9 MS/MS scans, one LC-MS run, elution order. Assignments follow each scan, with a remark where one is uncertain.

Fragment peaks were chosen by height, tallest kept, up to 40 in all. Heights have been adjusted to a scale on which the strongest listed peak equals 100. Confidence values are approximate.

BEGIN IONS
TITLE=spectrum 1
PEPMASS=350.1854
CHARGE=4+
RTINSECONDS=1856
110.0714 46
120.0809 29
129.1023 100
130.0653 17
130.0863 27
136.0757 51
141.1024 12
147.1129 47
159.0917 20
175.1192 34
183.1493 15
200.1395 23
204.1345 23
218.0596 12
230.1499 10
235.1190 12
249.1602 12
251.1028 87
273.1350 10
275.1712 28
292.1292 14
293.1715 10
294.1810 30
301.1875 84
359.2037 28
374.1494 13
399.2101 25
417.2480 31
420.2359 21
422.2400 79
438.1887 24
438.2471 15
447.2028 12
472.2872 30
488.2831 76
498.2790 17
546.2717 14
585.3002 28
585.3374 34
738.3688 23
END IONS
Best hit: TKGC[+57.0215]VINWHPGK with an M+1 precursor, almost certain, 99%
Modifications: carbamidomethylation on C4
Cleavages seen: 8 of 11
Protein match: Nucleosome assembly protein (A0A5K4F8R8)
Organism: Schistosoma mansoni
Peaks accounted for: 147.1129 (y1); 204.1345 (y2); 301.1875 (y3); 438.2471 (y4); 738.3688 (y6); 230.1499 (b2); 447.2028 (b4); 546.2717 (b5); 129.1023 (y1-H2O); 130.0863 (y1-NH3); 420.2359 (y4-H2O); 438.1887 (internal NWH); 110.0714 (immonium H); 159.0917 (immonium W)

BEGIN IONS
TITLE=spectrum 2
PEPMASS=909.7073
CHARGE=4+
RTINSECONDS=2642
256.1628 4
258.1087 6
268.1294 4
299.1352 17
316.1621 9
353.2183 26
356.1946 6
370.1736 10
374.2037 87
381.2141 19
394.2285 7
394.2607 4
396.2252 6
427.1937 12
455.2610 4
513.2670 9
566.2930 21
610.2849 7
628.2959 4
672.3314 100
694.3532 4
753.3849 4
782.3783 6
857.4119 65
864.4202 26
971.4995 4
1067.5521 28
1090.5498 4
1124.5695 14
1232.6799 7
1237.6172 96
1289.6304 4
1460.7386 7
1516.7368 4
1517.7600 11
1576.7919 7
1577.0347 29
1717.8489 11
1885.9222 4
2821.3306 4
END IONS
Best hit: VGVP[+15.9949]GSP[+15.9949]GSIGGIGDRGPP[+15.9949]GPIGPSGQP[+15.9949]GPIGQP[+15.9949]GQP[+15.9949]GGK, less likely, 30%
Peaks accounted for: 374.2037 (y4); 672.3314 (y7); 857.4119 (y9); 1067.5521 (y11); 1124.5695 (y12); 1237.6172 (y13); 256.1628 (b3); 513.2670 (b6); 356.1946 (y4-H2O); 1090.5498 (y24-H2O++); 258.1087 (internal P[+15.9949]GS); 268.1294 (internal GPP[+15.9949]); 299.1352 (internal GQP[+15.9949]); 370.1736 (internal PSGQ); 381.2141 (internal P[+15.9949]GPI); 396.2252 (internal PIGQ); 427.1937 (internal QP[+15.9949]GQ); 566.2930 (internal P[+15.9949]GPIGQ)

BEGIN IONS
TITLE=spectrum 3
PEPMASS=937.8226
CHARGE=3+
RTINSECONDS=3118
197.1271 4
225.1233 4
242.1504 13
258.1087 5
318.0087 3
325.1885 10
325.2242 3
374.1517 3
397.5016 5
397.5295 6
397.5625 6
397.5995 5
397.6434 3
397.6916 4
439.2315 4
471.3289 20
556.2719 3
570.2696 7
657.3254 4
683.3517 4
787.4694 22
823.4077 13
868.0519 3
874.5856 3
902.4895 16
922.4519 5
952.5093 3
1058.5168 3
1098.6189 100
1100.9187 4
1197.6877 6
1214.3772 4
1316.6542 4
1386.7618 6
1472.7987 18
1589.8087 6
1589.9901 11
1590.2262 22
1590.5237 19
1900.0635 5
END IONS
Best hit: IQENATPVQNMLSSTVPVN[+0.9840]STQPVKK, highly likely, 90%
Modifications: deamidation on N19
Cleavages seen: 9 of 25
Protein match: Putative rab15, 13, 10, 1, 35, 5, and (A0A3Q0KV72)
Organism: Schistosoma mansoni
Peaks accounted for: 471.3289 (y4); 787.4694 (y7); 902.4895 (y8); 1098.6189 (y10); 1197.6877 (y11); 1472.7987 (y14); 242.1504 (b2); 556.2719 (b5); 657.3254 (b6); 225.1233 (b2-NH3); 197.1271 (internal PV); 258.1087 (internal QE); 325.1885 (internal PVQ); 325.2242 (internal PVK); 374.1517 (internal QNM); 439.2315 (internal PVQN); 570.2696 (internal PVQNM); 683.3517 (internal PVQNML)

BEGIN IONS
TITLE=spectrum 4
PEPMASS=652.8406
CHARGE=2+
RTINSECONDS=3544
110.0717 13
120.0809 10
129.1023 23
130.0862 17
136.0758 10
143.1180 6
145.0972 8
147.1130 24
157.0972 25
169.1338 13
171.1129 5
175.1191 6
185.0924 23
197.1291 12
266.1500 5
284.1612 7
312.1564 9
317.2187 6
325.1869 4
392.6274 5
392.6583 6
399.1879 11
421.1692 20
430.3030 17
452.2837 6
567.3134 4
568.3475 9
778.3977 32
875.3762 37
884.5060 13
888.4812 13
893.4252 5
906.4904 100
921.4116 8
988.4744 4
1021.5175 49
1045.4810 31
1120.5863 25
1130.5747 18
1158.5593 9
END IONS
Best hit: SPVDPIEDLGLK + a sodium ion in place of a proton (+21.982 Da) (site open), highly likely, 90%
Peaks accounted for: 147.1130 (y1); 317.2187 (y3); 430.3030 (y4); 567.3134 (y5); 906.4904 (y8); 1021.5175 (y9); 1120.5863 (y10); 185.0924 (b2); 284.1612 (b3); 399.1879 (b4); 875.3762 (b8); 1045.4810 (b10); 1158.5593 (b11); 129.1023 (y1-H2O); 130.0862 (y1-NH3); 888.4812 (y8-H2O); 266.1500 (b3-H2O); 157.0972 (a2); 1130.5747 (a11); 143.1180 (internal LG-CO); 169.1338 (internal PV-CO); 171.1129 (internal LG); 197.1291 (internal PV); 312.1564 (internal PVD)

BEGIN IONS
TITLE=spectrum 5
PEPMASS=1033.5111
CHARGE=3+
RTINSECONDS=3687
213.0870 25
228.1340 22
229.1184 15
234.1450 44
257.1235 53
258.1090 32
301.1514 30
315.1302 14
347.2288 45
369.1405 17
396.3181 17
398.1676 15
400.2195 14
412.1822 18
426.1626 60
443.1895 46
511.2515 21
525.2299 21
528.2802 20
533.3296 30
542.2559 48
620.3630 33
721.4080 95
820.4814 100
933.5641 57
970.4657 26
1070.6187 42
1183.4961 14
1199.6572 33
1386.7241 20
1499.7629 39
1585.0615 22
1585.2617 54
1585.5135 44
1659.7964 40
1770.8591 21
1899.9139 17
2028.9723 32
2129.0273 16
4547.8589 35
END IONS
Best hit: N[+0.9840]AAGQVQSNVVELQC[+57.0215]NADEHIVTSSVLSK, highly likely, 85%
Modifications: deamidation on N1 and carbamidomethylation on C15
Cleavages seen: 16 of 28
Peaks accounted for: 234.1450 (y2); 347.2288 (y3); 533.3296 (y5); 620.3630 (y6); 721.4080 (y7); 820.4814 (y8); 933.5641 (y9); 1070.6187 (y10); 1199.6572 (y11); 1499.7629 (y14); 1659.7964 (y15); 2129.0273 (y19); 258.1090 (b3); 315.1302 (b4); 443.1895 (b5); 542.2559 (b6); 970.4657 (b10); 426.1626 (b5-NH3); 525.2299 (b6-NH3); 228.1340 (internal QV); 229.1184 (internal VE); 257.1235 (internal AGQ); 301.1514 (internal SNV); 400.2195 (internal SNVV)

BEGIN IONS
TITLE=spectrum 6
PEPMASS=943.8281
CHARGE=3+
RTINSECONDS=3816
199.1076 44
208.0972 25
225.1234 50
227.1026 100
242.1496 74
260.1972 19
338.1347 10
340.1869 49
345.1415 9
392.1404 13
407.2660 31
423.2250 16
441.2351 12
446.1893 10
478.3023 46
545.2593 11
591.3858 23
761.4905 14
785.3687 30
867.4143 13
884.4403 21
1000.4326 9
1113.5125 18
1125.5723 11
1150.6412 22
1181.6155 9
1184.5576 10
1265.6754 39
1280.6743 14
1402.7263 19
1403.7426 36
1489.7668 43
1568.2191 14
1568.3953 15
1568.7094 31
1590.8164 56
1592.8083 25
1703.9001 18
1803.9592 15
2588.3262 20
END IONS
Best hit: IQPELTTNEVITSHDSSTNGLIAFIK with an M+1 precursor, more likely than not, 80% / IQPELTTN[+0.9840]EVITSHDSSTNGLIAFIK, less likely, 10%
Either deamidation, or the instrument picked a heavier isotope.
Protein match: Glucose-6-phosphate isomerase (G4VPH5)
Organism: Schistosoma mansoni
Peaks accounted for (first sequence): 260.1972 (y2); 407.2660 (y3); 478.3023 (y4); 591.3858 (y5); 761.4905 (y7); 1150.6412 (y11); 1265.6754 (y12); 1402.7263 (y13); 1489.7668 (y14); 1590.8164 (y15); 1703.9001 (y16); 242.1496 (b2); 1125.5723 (b10); 225.1234 (b2-NH3); 199.1076 (internal PE-CO); 227.1026 (internal PE); 340.1869 (internal PEL); 345.1415 (internal TNE); 441.2351 (internal PELT); 446.1893 (internal TTNE)

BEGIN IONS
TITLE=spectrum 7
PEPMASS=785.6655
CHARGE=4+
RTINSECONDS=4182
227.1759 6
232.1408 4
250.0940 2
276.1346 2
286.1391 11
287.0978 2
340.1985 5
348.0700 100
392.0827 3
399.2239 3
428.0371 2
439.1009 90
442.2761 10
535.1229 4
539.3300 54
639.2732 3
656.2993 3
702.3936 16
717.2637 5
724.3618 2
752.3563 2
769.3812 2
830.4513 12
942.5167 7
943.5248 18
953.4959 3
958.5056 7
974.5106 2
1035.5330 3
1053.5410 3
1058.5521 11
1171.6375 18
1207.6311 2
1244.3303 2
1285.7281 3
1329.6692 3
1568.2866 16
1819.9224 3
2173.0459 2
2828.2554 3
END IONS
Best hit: NGDAANILLVPNKPLC[+57.0215]LETFQQYPPLGR with an M+1 precursor, more likely than not, 70% / NGDAANILLVPN[+0.9840]KPLC[+57.0215]LETFQQYPPLGR, less likely, 10%
Peaks accounted for (first sequence): 232.1408 (y2); 442.2761 (y4); 539.3300 (y5); 702.3936 (y6); 830.4513 (y7); 958.5056 (y8); 287.0978 (b3); 656.2993 (b7); 769.3812 (b8); 639.2732 (b7-NH3); 752.3563 (b8-NH3); 340.1985 (internal PNK)

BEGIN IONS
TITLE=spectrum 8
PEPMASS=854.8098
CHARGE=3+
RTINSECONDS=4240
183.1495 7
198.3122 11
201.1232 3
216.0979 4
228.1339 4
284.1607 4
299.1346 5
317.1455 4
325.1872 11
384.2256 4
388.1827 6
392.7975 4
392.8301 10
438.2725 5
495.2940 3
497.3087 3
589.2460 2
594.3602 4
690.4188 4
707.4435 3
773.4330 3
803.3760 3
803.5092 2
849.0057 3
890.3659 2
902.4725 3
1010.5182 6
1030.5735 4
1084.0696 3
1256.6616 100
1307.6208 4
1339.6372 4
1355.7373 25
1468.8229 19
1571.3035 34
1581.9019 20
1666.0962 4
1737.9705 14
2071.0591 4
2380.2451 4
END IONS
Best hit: TSQAPINLGVLIVPEKEAWVIER, highly likely, 90%
Modifications: none
Cleavages seen: 10 of 22
Termini: one end was not made by the enzyme
Peaks accounted for: 773.4330 (y6); 902.4725 (y7); 1030.5735 (y8); 1256.6616 (y10); 1355.7373 (y11); 1468.8229 (y12); 1581.9019 (y13); 1737.9705 (y15); 317.1455 (b3); 388.1827 (b4); 299.1346 (b3-H2O); 216.0979 (internal SQ); 228.1339 (internal IN); 325.1872 (internal PIN); 384.2256 (internal NLGV); 438.2725 (internal PINL); 495.2940 (internal PINLG); 594.3602 (internal PINLGV)

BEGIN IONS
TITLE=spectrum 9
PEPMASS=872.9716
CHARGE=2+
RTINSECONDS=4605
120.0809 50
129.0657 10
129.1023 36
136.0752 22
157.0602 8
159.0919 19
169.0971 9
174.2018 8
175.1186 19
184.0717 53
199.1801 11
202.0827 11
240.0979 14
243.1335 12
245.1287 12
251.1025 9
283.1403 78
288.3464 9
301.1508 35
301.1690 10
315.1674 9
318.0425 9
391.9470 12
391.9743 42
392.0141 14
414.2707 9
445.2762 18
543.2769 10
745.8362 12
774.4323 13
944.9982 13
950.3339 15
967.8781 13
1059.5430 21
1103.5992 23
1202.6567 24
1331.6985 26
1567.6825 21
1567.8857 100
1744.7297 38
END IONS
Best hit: [+57.0215]-GSVLEVESLLTDLQGK, less likely, 35%
Peaks accounted for: 445.2762 (y4); 774.4323 (y7); 1103.5992 (y10); 1202.6567 (y11); 1331.6985 (y12); 202.0827 (b2); 301.1508 (b3); 543.2769 (b5); 129.1023 (y1-H2O); 315.1674 (y3-NH3); 184.0717 (b2-H2O); 283.1403 (b3-H2O)

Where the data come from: The material is from Schistosoma mansoni. Sample conditions: material: esophageal fragment; time: adult, 45 days after mouse infection. Proteins were digested with trypsin.